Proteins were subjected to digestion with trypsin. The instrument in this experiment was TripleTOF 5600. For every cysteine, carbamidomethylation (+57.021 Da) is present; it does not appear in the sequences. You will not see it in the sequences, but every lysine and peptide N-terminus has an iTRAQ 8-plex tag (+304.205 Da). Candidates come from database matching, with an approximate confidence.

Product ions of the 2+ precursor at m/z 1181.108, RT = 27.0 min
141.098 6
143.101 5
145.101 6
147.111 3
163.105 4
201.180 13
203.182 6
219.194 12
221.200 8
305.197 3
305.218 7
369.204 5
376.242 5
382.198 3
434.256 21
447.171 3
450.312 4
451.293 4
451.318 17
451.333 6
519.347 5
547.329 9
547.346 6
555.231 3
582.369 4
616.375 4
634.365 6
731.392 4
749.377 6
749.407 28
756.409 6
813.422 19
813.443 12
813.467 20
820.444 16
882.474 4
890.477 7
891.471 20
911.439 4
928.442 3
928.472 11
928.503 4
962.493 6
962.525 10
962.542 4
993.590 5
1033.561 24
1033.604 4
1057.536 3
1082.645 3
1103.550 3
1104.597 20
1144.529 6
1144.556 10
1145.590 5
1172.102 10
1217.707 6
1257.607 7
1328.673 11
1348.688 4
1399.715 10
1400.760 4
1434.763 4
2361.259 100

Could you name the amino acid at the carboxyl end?
Lysine (K)

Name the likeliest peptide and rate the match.
ELSDAAAAALSEN(+0.98)GSSMK (confidence 98%)

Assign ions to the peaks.
451.32,y1
582.37,y2
756.41,y4
813.44,y5
928.47,y6
1057.54,y7
1144.56,y8
1257.61,y9
1328.67,y10
1399.72,y11
434.26,b1
547.35,b2
634.37,b3
749.41,b4
820.44,b5
891.47,b6
962.53,b7
1033.56,b8
1104.60,b9
911.44,y6-NH3
616.38,b3-H2O
731.39,b4-H2O
519.35,a2
1172.10,precursor-H2O++

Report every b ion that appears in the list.
b1, b2, b3, b4, b5, b6, b7, b8 and b9.

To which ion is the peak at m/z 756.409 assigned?
What appears at m/z 756.409 is y4, namely the last 4 residues (SSMK), charge 1+.

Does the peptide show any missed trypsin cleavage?
No, none.